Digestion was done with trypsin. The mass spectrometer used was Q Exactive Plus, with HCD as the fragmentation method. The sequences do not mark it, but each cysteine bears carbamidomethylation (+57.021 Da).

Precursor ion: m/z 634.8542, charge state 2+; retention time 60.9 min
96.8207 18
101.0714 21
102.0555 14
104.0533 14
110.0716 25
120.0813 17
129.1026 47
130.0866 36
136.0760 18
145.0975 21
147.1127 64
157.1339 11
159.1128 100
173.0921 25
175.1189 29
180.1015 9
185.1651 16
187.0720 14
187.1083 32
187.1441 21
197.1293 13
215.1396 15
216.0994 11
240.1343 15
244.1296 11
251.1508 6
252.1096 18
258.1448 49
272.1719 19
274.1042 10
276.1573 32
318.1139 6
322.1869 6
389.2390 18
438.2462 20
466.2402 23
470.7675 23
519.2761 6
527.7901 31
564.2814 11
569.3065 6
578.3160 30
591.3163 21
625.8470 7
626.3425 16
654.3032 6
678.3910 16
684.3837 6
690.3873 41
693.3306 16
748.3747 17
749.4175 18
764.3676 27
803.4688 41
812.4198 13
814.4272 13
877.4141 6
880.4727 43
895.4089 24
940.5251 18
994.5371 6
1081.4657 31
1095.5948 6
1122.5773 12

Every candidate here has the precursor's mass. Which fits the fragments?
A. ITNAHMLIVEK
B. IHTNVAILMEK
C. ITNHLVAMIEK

Candidate C: ITNHLVAMIEK.

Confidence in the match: confident
Fragment assignments:
147.1127  y1
276.1573  y2
389.2390  y3
591.3163  y5
690.3873  y6
803.4688  y7
940.5251  y8
470.7675  y8^2
527.7901  y9^2
578.3160  y10^2
215.1396  b2
466.2402  b4
678.3910  b6
749.4175  b7
880.4727  b8
129.1026  y1-H2O
130.0866  y1-NH3
258.1448  y2-H2O
519.2761  y9-NH3^2
569.3065  y10-H2O^2
197.1293  b2-H2O
187.1441  a2
438.2462  a4
625.8470  parent-H2O^2
626.3425  parent-NH3^2
216.0994  internal TN
251.1508  internal HL
252.1096  internal NH
102.0555  imm(E)
104.0533  imm(M)
110.0716  imm(H)